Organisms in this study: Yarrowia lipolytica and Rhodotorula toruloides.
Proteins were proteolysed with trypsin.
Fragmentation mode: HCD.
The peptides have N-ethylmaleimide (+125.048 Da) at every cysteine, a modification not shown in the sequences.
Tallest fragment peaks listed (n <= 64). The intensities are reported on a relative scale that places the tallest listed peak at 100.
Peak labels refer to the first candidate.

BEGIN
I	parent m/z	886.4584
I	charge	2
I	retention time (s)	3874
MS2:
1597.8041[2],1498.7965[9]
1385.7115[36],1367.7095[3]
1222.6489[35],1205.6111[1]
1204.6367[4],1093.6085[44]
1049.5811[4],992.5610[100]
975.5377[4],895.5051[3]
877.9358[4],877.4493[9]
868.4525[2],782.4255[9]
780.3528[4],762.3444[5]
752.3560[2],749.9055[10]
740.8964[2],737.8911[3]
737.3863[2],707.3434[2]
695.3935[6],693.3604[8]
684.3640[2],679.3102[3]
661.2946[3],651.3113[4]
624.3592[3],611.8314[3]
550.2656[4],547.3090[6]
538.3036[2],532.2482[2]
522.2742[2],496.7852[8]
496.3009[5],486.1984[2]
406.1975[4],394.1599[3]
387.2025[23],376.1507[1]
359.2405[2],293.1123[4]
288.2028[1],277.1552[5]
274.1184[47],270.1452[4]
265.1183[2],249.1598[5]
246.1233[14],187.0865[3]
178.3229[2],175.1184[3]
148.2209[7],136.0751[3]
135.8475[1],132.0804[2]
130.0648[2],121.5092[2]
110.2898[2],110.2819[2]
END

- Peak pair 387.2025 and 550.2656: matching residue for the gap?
  Difference 163.0631, in line with tyrosine (Y) (residue mass 163.0633).

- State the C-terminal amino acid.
  Arginine (R)

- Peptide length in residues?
  15 residues in total.

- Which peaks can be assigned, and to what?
  y1 +R (175.1184), y2 +L (288.2028), y3 +A (359.2405), y4 +H (496.3009), y5 +Q (624.3592), y6 +A (695.3935), y7 +S (782.4255), y8 +L (895.5051), y9 +P (992.5610), y9++ (496.7852), y10 +T (1093.6085), y10++ (547.3090), y11 +E (1222.6489), y11++ (611.8314), y12 +Y (1385.7115), y12++ (693.3604), y13 +L (1498.7965), y13++ (749.9055), b2 +SW (274.1184), b3 +L (387.2025), b4 +Y (550.2656), b5 +E (679.3102), b6 +T (780.3528), b12++ (707.3434), b14 +AL (1597.8041), y9-NH3 (975.5377), y10-H2O++ (538.3036), y11-H2O (1204.6367), y11-NH3 (1205.6111), y12-H2O (1367.7095), y12-H2O++ (684.3640), y13-H2O++ (740.8964), b4-H2O (532.2482), b5-H2O (661.2946), b6-H2O (762.3444), a2 (246.1233), a4 (522.2742), a5 (651.3113), a6 (752.3560), precursor-H2O++ (877.4493), precursor-NH3++ (877.9358), internal LY-CO (249.1598), internal YE-CO (265.1183), internal LY (277.1552), internal YE (293.1123), internal YET-H2O (376.1507), internal YET (394.1599), internal LYE (406.1975), immonium Y (136.0751)

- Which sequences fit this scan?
  SWLYETPLSAQHALR
Assignment confidence: 0.99
Could also be: -

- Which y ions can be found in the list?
  y1, y2, y3, y4, y5, y6, y7, y8, y9, y10, y11, y12 and y13.

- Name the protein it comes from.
  FGENESH: predicted gene_2.590 protein (FGENESH: predicted gene_2.590, A0A0K3CAJ0, Rhodotorula toruloides), residues 484 to 498; the same sequence is also encoded elsewhere (other genes: 3).

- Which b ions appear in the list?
  b2, b3, b4, b5, b6, b12 and b14.